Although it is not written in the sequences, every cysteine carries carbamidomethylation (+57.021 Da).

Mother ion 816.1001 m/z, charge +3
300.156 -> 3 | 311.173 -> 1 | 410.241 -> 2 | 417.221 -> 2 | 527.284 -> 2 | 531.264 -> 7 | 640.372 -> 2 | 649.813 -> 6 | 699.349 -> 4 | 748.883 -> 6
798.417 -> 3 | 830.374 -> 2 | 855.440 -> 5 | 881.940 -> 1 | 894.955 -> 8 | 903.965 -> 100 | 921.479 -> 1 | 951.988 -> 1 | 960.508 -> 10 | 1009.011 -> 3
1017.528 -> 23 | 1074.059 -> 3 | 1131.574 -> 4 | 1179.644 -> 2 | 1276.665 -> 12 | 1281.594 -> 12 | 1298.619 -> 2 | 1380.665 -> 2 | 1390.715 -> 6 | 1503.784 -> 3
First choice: ALDINLPNVVVPSAGRPSN[Deamidated]NQNR (prob. 0.90) or ALDINLPNVVVPSAGRPSNN[Deamidated]QNR (prob. 0.05)
Elemental formula: C103H172N34O35
Calculated monoisotopic mass: 2445.2724 Da
Explained intensity: 88%
Bonds covered: 13 of 22
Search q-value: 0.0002
Precursor neutral mass: 2445.278 Da
Residues the ladder does not order: A1-L2, P12-R16, P17-N19, Q21-R23
Identified fragments (first sequence): y17 2+ (903.965) | y19 2+ (1017.528) | y12-NH3 (1281.594) | y18 2+ (960.508) | y17-H2O 2+ (894.955) | y4 (531.264) | y12 2+ (649.813) | y14 2+ (748.883) | y16 2+ (855.440) | y21 2+ (1131.574) | y13 2+ (699.349) | y19-NH3 2+ (1009.011) | y15 2+ (798.417) | b3 (300.156) | y12 (1298.619) | b5 (527.284) | y13-NH3 (1380.665) | y7 (830.374) | b6 (640.372) | y3 (417.221) | internal PNVV (410.241) | internal PNV (311.173) | y18-NH3 2+ (951.988)

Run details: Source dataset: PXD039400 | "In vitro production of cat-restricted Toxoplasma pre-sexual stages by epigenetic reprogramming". The study's record names Homo sapiens and Toxoplasma gondii RH. Conditions of this sample: strain: RH AP2XII-1 mAID / AP2XI-2 mAID; material: infected human foreskin fibroblast cells; genotype: AP2XII-1 and AP2XI-2 conditional double knockdown (auxin-inducible degron); treatment: indole-3-acetic acid (AP2 depletion); time: 48 h; medium: DMEM with 10% fetal bovine serum. enzyme=trypsin. The data come from Q Exactive HF.